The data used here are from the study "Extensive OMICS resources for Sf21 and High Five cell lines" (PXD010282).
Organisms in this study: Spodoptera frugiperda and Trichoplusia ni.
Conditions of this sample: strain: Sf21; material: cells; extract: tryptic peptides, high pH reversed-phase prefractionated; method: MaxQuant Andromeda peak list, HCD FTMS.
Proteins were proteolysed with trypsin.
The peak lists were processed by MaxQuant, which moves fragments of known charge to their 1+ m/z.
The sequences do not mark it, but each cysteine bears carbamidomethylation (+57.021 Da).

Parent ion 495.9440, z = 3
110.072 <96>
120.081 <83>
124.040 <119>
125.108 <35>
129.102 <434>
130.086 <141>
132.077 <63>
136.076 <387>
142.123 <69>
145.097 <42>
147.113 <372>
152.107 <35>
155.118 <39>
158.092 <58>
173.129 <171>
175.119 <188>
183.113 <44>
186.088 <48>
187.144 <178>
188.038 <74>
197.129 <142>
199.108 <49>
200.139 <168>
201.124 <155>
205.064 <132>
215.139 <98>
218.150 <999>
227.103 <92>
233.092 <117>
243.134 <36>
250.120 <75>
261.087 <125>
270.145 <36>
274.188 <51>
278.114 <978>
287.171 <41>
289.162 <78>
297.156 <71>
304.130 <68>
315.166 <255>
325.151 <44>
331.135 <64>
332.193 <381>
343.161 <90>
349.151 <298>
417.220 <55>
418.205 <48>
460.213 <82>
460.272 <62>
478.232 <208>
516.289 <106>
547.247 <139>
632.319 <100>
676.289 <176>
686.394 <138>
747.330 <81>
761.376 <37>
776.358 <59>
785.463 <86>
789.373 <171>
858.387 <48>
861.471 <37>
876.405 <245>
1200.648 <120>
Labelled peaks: y1 147.113, y7 861.471, y10 1200.648, b2 215.139, y1-H2O 129.102, y1-NH3 130.086, b2-H2O 197.129, a2 187.144, imm. H 110.072
Possible sequences:
* LTAPEINHLHNVK, high, 90%
Molecular formula: C66H108N20O19; Theoretical neutral mass: 1484.8100 Da; Mass error: +0.1 ppm; Matched intensity: 17%; Cleavages seen: 4 of 12; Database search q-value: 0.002; Precursor neutral mass: 1484.810 Da; Stretches of unproven order: L1-T2, P4-I6, N7-V12